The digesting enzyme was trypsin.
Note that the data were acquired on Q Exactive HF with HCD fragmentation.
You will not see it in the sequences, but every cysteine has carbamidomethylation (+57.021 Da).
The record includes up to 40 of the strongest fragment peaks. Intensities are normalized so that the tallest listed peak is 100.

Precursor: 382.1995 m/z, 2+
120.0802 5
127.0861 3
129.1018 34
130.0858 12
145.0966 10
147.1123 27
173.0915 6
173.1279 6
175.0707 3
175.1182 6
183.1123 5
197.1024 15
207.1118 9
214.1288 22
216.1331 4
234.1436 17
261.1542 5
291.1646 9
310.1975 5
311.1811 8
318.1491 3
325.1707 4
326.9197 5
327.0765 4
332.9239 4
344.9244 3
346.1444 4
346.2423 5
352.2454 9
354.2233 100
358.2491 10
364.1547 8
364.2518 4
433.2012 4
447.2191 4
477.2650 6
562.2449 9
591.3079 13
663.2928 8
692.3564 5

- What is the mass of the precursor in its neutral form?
  M = (m/z − 1.00728) × 2 = 762.384 Da.

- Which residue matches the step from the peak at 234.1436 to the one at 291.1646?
  The gap comes to 57.0210. The residue that fits is glycine (G), residue mass 57.0215.

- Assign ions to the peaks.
  y1 +K (147.11) | y2 +S (234.14) | y3 +G (291.16) | y5 +SV (477.27) | y6 +N (591.31) | y7 +T (692.36) | b2 +AT (173.09) | y1-H2O (129.10) | y1-NH3 (130.09) | y2-H2O (216.13) | a2 (145.10)

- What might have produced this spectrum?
  ATNSVGSK (prob. 99%)

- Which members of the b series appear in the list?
  b2.